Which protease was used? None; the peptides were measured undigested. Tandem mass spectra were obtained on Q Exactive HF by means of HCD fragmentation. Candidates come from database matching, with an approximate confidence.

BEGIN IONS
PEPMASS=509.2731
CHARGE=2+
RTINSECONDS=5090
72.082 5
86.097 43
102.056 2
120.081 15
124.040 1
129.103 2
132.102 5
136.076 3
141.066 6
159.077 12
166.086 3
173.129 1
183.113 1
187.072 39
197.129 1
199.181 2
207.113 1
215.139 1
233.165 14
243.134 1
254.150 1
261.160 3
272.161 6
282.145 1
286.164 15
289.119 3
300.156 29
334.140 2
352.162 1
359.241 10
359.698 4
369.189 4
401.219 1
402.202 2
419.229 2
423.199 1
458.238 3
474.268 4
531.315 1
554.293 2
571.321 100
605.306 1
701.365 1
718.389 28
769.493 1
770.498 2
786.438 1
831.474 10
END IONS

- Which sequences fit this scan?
  GELFPDRAL
Match confidence: 99%
Alternatives: none found

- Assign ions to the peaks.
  [(132.10, "y1+"), (359.24, "y3+"), (474.27, "y4+"), (571.32, "y5+"), (286.16, "y5++"), (718.39, "y6+"), (359.70, "y6++"), (831.47, "y7+"), (187.07, "b2+"), (300.16, "b3+"), (554.29, "y5-NH3+"), (701.37, "y6-NH3+"), (282.15, "b3-H2O+"), (159.08, "a2+"), (272.16, "a3+"), (215.14, "internal EL-CO"), (233.17, "internal LF-CO"), (243.13, "internal EL"), (261.16, "internal LF"), (369.19, "internal PDR"), (86.10, "L/I immonium"), (102.06, "E immonium"), (120.08, "F immonium")]

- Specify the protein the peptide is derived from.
  Regulator of telomere elongation helicase 1 (RTEL1, Q9NZ71), residues 78 to 86.

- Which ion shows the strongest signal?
  Ion: y5+. m/z: 571.321. Corresponds to the last 5 residues (PDRAL), charge 1+.